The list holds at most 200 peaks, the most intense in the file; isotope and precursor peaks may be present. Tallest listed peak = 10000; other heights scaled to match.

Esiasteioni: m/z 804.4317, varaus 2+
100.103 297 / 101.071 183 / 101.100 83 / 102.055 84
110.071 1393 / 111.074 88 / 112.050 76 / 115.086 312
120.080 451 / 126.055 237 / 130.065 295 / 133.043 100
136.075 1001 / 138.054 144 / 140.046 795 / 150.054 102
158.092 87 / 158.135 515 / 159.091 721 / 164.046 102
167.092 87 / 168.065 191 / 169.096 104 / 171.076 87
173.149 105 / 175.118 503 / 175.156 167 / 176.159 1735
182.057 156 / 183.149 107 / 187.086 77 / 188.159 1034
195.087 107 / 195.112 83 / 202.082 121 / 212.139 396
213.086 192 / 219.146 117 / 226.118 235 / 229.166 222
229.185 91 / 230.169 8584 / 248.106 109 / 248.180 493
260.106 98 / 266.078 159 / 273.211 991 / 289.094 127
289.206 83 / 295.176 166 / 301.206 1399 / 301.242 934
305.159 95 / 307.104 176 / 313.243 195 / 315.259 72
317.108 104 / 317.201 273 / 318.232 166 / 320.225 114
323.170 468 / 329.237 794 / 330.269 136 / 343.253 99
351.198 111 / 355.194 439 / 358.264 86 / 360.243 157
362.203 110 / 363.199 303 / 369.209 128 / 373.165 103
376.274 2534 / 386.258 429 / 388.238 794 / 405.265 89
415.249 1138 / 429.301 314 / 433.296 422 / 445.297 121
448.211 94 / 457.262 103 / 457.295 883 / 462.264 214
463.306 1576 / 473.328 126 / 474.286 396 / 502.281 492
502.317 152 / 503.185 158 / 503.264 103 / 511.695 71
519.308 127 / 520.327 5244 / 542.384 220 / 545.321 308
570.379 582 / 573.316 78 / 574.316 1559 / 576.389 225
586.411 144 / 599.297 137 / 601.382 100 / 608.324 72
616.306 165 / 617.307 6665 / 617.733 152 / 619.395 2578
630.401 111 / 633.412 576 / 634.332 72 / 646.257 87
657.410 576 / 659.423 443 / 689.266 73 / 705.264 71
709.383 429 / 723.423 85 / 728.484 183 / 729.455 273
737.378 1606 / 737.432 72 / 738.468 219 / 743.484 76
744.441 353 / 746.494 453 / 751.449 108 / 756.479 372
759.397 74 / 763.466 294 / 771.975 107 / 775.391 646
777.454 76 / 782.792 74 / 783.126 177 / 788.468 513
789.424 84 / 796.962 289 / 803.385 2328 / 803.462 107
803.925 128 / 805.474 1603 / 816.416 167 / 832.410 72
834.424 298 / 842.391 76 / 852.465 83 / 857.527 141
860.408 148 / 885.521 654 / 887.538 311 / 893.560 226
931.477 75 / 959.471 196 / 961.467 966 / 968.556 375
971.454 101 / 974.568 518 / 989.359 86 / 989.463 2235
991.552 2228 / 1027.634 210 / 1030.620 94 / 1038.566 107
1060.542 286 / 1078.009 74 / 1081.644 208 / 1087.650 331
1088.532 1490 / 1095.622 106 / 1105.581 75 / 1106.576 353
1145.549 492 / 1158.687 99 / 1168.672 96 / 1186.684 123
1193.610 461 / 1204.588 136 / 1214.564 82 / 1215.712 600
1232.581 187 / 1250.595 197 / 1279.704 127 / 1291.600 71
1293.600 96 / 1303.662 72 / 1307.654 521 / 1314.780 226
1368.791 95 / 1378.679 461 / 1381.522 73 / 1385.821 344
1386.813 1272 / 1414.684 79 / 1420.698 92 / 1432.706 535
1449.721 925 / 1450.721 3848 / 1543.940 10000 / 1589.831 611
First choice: (tmt)-ANSDWWVGSK(tmt)
Match confidence: very high
Alternative assignments: none in contention
Molecular formula: C68[13C]8H112N16[15N]2O20
Error: -1.3 ppm
Share of listed intensity explained: 40%
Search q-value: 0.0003
Protein match: Src kinase-associated phosphoprotein 2 (NEMVEDRAFT_v1g238787, A7RJQ6)
Protein's organism: Nematostella vectensis
Order not fixed by the main ion series: none
Peak assignments: intact tag (230.17); b_4 (617.31); y_3 (520.33); y_4 (619.40); y_1 (376.27); b_6 (989.46); y_6 (991.55); y_2 (463.31); b_7 (1088.53); b_1 (301.21); b_2 (415.25); a_1 (273.21); a_6 (961.47); imm W (159.09); y_9 (1307.65); b_3 (502.28); b_8 (1145.55); y_8 (1193.61); a_3 (474.29); y_7 (1106.58); a_7 (1060.54); b_9 (1232.58); internal NSDW (503.19); y_3-H2O (502.32); b_4-H2O (599.30); a_9 (1204.59); y_2-H2O (445.30); internal NSD (317.11); b_6-H2O (971.45); y_4-H2O (601.38); y_1-H2O (358.26); b_9-H2O (1214.56)

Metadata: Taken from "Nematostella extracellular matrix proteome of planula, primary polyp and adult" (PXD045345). organism=Nematostella vectensis. Sample conditions: material: decellularized mesoglea (extracellular matrix). For digestion, trypsin was used. The experiment used Q Exactive as its mass spectrometer.